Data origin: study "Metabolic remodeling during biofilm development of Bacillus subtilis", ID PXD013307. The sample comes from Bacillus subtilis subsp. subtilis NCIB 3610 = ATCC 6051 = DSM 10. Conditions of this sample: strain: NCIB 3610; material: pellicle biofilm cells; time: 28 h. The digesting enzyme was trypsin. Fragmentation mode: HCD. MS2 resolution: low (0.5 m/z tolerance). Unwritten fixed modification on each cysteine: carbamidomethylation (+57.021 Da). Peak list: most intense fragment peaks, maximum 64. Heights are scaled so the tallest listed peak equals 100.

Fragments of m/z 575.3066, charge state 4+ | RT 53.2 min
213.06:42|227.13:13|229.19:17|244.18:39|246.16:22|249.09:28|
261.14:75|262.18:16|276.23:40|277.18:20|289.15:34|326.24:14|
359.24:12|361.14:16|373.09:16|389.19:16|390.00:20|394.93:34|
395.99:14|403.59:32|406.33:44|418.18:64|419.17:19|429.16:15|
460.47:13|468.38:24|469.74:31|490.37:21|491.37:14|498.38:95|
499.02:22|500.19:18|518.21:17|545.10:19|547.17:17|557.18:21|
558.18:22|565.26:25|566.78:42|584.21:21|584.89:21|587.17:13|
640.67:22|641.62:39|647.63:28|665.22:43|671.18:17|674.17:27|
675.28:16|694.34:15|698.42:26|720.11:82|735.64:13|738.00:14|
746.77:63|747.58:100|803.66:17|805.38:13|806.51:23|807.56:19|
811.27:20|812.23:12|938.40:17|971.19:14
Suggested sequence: no confident match
Measured neutral mass: 2297.197 Da